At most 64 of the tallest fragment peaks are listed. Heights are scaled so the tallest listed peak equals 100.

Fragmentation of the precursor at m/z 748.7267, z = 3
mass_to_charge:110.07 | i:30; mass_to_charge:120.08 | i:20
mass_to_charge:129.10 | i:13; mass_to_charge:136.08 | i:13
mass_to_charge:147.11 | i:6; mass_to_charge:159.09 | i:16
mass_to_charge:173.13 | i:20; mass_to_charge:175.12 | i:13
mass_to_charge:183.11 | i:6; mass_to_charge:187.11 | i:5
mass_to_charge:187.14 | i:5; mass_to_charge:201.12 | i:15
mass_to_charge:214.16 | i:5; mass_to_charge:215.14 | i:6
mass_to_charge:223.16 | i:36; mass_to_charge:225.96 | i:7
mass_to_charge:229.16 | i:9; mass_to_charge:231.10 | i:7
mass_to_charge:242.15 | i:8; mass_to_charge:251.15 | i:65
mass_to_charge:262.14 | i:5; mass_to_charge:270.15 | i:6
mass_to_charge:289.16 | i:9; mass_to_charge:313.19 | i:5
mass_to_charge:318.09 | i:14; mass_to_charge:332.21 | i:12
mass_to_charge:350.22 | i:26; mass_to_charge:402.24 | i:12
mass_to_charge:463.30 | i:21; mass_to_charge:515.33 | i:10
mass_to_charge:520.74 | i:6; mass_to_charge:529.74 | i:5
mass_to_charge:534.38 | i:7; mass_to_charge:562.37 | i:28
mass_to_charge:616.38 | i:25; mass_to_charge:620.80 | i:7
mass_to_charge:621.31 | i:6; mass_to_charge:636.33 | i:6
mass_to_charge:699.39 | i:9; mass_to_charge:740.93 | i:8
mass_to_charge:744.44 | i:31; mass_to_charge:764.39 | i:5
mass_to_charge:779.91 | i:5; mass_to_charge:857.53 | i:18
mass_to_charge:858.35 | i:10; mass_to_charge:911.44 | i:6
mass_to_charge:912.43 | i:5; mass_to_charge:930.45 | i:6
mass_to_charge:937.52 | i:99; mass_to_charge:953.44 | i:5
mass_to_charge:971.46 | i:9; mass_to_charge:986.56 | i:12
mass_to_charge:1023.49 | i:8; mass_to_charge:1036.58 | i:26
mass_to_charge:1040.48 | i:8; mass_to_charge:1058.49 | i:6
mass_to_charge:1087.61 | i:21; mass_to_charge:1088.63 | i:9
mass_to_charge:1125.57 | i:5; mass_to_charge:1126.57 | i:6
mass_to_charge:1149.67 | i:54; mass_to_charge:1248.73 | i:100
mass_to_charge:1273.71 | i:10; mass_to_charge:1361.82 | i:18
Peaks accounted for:
| m/z | ion |
|---|---|
| 175.12 | y1 |
| 289.16 | y2 |
| 402.24 | y3 |
| 515.33 | y4 |
| 616.38 | y5 |
| 744.44 | y6 |
| 857.53 | y7 |
| 986.56 | y8 |
| 1087.61 | y9 |
| 1273.71 | y11 |
| 242.15 | b2 |
| 313.19 | b3 |
| 971.46 | b9 |
| 1058.49 | b10 |
| 953.44 | b9-H2O |
| 1040.48 | b10-H2O |
| 214.16 | a2 |
ID: QLAGPDM[+15.9949]EISVTELQTILNR
P(correct): 0.99
Close rivals: none found
Molecular formula: C95H162N26O34S; Monoisotopic mass: 2243.1467 Da; Mass error: +5.1 ppm; Intensity explained: 20%; Neutral mass: 2243.158 Da; Stretches of unproven order: Q1-L2, G4-I9
Looks chimeric with: SDDITEDELVTLM[+15.9949]QQFVDK (3+, m/z 748.02): y1 147.11, y2 262.14, b3 318.09, y5 636.33, y6 764.39, y9 1125.57

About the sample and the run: Origin (species): Scophthalmus maximus. Sample conditions: material: liver lipid droplets; time: 48 hours post-injection; treatment: PBS injection (control). Enzymatic digestion was performed using trypsin. These are HCD spectra acquired on Q Exactive HF.